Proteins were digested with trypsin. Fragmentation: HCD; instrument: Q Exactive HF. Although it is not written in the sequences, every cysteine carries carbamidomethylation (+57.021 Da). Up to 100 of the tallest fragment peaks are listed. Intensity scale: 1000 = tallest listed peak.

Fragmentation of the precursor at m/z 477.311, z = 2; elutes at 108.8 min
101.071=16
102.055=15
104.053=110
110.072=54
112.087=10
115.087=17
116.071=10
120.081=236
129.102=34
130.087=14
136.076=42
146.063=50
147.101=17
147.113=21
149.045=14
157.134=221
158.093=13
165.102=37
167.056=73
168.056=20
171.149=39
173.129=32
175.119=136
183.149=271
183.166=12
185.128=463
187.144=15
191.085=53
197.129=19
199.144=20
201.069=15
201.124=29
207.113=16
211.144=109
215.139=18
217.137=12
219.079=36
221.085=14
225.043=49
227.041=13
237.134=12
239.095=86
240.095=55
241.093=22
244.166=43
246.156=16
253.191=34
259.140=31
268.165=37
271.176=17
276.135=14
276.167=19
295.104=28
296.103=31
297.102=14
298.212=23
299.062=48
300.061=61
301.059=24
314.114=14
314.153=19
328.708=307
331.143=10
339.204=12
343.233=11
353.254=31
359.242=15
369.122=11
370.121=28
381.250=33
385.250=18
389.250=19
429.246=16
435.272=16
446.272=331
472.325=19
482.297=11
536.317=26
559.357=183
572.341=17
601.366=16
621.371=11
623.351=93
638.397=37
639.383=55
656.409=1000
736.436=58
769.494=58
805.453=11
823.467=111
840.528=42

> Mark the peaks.
175.119	y1 +R
276.167	y2 +T
389.250	y3 +L
446.272	y4 +G
559.357	y5 +I
656.409	y6 +P
328.708	y6++
769.494	y7 +I
385.250	y7++
840.528	y8 +A
185.128	b2 +LA
298.212	b3 +I
158.093	y1-NH3
259.140	y2-NH3
429.246	y4-NH3
271.176	y5-H2O++
638.397	y6-H2O
639.383	y6-NH3
157.134	a2
183.149	internal IP-CO
187.144	internal LT-CO
197.129	internal LT-H2O
211.144	internal IP
215.139	internal LT
268.165	internal PIG
381.250	internal IPIG
482.297	internal PIGLT
112.087	imm R-NH3

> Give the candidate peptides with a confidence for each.
LAIPIGLTR [0.99]

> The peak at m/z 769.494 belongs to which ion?
For m/z 769.494, the assignment is y7: the last 7 residues (IPIGLTR), charge 1+.

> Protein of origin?
PAS domain-containing protein (CHLRE_08g361950v5, A0A2K3DGJ3), residues 2265 to 2273; number of other genes with the same peptide: 4.

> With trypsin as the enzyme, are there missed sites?
Missed cleavages: none.